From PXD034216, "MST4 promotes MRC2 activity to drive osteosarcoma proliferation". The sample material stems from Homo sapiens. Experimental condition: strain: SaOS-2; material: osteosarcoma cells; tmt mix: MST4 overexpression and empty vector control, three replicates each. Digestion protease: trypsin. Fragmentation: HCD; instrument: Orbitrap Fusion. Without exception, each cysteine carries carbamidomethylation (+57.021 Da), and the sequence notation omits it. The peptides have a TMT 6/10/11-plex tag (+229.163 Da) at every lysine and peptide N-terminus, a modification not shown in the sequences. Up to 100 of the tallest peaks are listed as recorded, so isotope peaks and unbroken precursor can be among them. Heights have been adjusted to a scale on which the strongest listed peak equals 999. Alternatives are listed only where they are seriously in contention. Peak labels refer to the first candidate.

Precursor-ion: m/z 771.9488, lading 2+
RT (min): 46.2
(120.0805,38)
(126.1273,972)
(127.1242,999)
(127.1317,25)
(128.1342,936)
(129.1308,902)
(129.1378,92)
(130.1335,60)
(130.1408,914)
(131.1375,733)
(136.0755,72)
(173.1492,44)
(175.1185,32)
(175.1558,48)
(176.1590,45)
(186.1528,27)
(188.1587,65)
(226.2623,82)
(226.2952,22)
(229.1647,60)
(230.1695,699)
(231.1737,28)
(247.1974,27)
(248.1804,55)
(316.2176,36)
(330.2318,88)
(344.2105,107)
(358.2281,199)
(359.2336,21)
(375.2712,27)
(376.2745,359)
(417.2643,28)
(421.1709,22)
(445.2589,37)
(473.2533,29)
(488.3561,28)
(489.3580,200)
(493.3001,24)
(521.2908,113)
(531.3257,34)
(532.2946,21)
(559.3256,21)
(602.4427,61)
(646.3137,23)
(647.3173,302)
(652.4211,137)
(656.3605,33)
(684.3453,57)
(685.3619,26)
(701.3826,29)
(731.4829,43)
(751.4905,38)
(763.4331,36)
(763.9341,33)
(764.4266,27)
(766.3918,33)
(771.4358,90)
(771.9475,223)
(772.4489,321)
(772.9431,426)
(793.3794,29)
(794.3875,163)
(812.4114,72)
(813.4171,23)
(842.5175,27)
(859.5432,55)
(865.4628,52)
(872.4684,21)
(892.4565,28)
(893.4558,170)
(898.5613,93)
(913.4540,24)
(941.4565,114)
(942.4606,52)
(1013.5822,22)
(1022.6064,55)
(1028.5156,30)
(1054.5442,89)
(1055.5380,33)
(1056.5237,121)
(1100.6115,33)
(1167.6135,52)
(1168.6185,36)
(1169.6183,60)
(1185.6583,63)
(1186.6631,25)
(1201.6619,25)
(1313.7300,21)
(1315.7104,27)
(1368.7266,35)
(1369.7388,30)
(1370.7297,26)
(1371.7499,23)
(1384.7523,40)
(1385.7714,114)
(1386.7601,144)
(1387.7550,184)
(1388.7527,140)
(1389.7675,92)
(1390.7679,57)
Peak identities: 376.2745 (y1+); 489.3580 (y2+); 602.4427 (y3+); 731.4829 (y4+); 859.5432 (y5+); 1022.6064 (y6+); 1185.6583 (y7+); 358.2281 (b1+); 521.2908 (b2+); 812.4114 (b4+); 941.4565 (b5+); 1054.5442 (b6+); 1167.6135 (b7+); 842.5175 (y5-NH3+); 330.2318 (a1+); 493.3001 (a2+); 656.3605 (a3+); 913.4540 (a5+); 763.4331 (precursor-NH3++); 771.9475 (precursor++); 421.1709 (internal-YQE); 136.0755 (imm(Y)); 230.1695 (whole tag); 126.1273 (tag reporter); 127.1242 (tag reporter); 127.1317 (tag reporter); 128.1342 (tag reporter); 129.1308 (tag reporter); 129.1378 (tag reporter); 130.1335 (tag reporter); 130.1408 (tag reporter); 131.1375 (tag reporter); 231.1737 (whole tag 13C); 359.2336 (b1+ 13C); 763.9341 (precursor-NH3++ 13C); 772.4489 (precursor++ 13C); 813.4171 (b4+ 13C); 942.4606 (b5+ 13C); 1168.6185 (b7+ 13C); 1186.6631 (y7+ 13C)
Best hit: QYYQELLK 99%
Elemental formula: C67[13C]8H117N13[15N]2O19
Calculated mass: 1541.8859 Da
Bond coverage: 7 of 7
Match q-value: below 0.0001
Protein's organism: Homo sapiens
Stretches of unproven order: none